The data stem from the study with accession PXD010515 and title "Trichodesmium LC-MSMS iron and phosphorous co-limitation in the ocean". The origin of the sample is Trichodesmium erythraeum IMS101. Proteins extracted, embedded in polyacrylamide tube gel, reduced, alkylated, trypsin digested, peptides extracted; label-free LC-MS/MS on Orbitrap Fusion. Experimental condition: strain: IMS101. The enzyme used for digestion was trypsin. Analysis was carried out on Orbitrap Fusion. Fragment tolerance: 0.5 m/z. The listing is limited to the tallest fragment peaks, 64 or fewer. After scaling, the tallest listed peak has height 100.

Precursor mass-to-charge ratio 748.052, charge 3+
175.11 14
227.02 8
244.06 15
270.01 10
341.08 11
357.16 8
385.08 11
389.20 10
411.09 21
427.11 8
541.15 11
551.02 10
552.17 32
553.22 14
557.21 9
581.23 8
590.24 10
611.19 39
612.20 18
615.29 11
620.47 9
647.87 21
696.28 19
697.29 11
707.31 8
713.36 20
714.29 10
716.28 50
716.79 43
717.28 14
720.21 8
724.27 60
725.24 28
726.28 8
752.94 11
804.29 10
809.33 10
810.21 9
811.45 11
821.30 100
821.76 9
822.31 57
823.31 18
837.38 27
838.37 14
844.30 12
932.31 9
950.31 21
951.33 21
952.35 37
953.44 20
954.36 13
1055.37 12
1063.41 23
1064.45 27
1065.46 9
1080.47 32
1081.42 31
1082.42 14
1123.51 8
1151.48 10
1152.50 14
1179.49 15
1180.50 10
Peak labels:
- y1, 175.11
- a3, 357.16
- b3, 385.08
- y3, 389.20
- y7^2, 411.09
- b9^2, 541.15
- y4, 552.17
- y4 iso1, 553.22
- b10-H2O^2, 581.23
- b10^2, 590.24
- b5, 611.19
- b5 iso1, 612.20
- a6, 696.28
- b6-NH3 or y6-NH3, 707.31
- y6 or b6, 724.27
- y7-NH3, 804.29
- a7, 809.33
- y7, 821.30
- b7, 837.38
- b7 iso1, 838.37
- y8-H2O, 932.31
- y8, 950.31
- b8, 952.35
- b8 iso1, 953.44
- y9, 1063.41
- b9, 1080.47
- b10, 1179.49
- b10 iso1, 1180.50
Candidate: RNNPEIIDQVLEPGDYTLR, probability 0.99
Modifications: none
Cleavages seen: 11 of 18
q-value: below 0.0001
Protein match: Peptidase-like (Tery_1892, Q114C6)
Taxon: Trichodesmium erythraeum
Precursor neutral mass: 2241.134 Da
Residues the ladder does not order: R1-N3, P4-E5, P13-D15, T17-L18